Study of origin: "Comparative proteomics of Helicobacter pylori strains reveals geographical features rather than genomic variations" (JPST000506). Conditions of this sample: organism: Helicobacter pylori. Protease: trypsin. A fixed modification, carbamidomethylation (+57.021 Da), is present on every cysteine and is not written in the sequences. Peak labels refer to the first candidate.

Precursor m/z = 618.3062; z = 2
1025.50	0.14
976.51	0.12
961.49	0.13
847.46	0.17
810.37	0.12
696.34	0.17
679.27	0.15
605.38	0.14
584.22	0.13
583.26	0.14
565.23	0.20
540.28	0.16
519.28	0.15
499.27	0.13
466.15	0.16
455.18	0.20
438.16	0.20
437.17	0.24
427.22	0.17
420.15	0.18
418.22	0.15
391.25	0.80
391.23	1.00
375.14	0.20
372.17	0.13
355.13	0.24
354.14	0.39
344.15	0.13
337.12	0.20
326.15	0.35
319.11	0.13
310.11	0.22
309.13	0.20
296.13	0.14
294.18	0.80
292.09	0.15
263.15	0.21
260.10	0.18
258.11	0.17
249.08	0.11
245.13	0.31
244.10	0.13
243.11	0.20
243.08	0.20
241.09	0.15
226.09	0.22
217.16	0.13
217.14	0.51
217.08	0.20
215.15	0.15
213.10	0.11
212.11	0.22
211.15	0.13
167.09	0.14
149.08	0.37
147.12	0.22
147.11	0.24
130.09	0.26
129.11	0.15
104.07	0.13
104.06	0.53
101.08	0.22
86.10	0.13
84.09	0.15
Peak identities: 104.06 is imm. M; 147.11 is y1; 243.08 is b2-NH3; 260.10 is b2; 294.18 is y2; 344.15 is internal-NQT; 391.23 is y3; 605.38 is y5; 847.46 is y7; 976.51 is y8
Proposed sequence: MQENQTIPFK
Estimated confidence: 0.99
Modified residues: none | Monoisotopic mass: 1234.6016 Da | Mass error: -3.0 ppm | Bond coverage: 6 of 9